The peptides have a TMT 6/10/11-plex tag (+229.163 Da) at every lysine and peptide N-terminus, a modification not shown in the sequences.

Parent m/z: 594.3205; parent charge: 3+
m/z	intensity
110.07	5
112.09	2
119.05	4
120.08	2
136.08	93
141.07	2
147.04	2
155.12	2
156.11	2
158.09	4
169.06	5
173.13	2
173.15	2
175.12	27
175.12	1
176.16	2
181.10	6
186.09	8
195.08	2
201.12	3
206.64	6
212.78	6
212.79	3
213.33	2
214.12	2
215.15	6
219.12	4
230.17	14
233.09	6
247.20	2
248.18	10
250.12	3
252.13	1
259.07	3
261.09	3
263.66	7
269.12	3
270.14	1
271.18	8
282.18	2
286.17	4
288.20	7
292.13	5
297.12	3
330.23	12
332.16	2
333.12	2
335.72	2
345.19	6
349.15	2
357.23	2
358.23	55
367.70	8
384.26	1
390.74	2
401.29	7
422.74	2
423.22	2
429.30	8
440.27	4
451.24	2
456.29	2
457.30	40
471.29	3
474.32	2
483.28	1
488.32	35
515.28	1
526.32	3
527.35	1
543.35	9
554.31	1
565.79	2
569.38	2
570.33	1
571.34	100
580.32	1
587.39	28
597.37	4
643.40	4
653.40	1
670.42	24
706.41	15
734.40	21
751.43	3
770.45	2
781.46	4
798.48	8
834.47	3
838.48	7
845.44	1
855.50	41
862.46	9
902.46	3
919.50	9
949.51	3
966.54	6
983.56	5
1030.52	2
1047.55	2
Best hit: QVNYQGQM[+15.9949]VSLIR, probability 0.99
Molecular formula: C74[13C]4H130N21[15N]O23S
Monoisotopic mass: 1779.9504 Da
Share of listed intensity explained: 76%
Precursor neutral mass: 1779.940 Da
Order not fixed by the main ion series: G6-Q7
Interpreted peaks:
571.34 → b3
136.08 → imm(Y)
358.23 → b1
855.50 → y8-CH4SO
457.30 → b2
488.32 → y4
587.39 → y5
175.12 → y1
670.42 → y6-CH4SO
734.40 → b4
706.41 → a4
230.17 → whole tag
330.23 → a1
862.46 → b5
543.35 → a3
798.48 → y7-CH4SO
271.18 → y2-NH3
429.30 → a2
186.09 → internal-QG
288.20 → y2
401.29 → y3
292.13 → internal-YQ
983.56 → y9-CH4SO
158.09 → y1-NH3
440.27 → b2-NH3
834.47 → a5
471.29 → y4-NH3
201.12 → internal-SL
902.46 → b6-NH3
1047.55 → b7
422.74 → y7-H2O++
112.09 → imm(R-NH3)
214.12 → internal-VN
333.12 → internal-GQM[+15.9949]
1030.52 → b7-NH3
173.13 → internal-SL-CO
349.15 → internal-YQG
569.38 → y5-H2O
845.44 → b5-NH3
554.31 → b3-NH3
515.28 → y9-H2O++
384.26 → y3-NH3

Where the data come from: The sample is from Equus caballus. Experimental condition: strain: Warmblood; material: gluteus medius muscle; mixed groups: myofibrillar myopathy and control horses in one TMT10 set; extract: RIPA buffer protein extract, tryptic peptides. The protease used was trypsin. Note that the instrument was Q Exactive HF.